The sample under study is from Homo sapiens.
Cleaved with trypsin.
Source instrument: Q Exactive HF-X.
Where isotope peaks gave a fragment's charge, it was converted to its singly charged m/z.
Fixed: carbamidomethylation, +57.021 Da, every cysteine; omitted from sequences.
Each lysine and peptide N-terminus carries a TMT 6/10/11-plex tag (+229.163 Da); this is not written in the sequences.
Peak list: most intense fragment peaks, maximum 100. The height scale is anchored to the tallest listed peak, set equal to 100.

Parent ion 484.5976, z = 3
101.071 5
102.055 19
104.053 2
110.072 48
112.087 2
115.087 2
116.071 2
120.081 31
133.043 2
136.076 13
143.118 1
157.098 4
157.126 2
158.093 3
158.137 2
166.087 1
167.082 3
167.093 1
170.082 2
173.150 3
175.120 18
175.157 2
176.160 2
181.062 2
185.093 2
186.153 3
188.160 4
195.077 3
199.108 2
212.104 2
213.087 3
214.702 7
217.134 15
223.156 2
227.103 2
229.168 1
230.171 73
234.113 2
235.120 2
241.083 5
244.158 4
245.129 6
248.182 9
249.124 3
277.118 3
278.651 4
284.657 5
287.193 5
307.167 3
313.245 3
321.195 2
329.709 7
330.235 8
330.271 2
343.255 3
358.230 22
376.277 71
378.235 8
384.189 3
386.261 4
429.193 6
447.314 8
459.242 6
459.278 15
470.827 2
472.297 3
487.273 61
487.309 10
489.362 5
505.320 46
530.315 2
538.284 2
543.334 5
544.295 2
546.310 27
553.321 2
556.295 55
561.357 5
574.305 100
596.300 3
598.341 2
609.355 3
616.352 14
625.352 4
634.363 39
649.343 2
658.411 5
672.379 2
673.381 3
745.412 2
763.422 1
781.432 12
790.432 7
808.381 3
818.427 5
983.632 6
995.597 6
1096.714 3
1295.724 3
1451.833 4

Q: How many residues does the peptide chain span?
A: Its length is 9 residues.

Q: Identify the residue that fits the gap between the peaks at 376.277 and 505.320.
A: The residue mass of glutamate (E) is 129.043, which matches the gap of 129.043.

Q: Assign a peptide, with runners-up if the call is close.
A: GAESPFEEK [very strong, 99%]

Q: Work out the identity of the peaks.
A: imm E 102.055, imm F 120.081, internal SP-28 157.098, internal SP-18 167.082, internal SP 185.093, internal PF-28 217.134, tag ion 230.171, y2-18^2+ 244.158, internal PF 245.129, internal FE-28 249.124, internal FE 277.118, b1 287.193, a2 330.235, b2 358.230, y1 376.277, a3 459.278, b3 487.273, y2-18 487.309, y2 505.320, a4 546.310, b4-18 556.295, b4 574.305, y3-18 616.352, y3 634.363, y4-18 763.422, y4 781.432, a6 790.432, b6 818.427

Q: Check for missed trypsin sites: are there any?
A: None.

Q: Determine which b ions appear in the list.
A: b1, b2, b3, b4 and b6.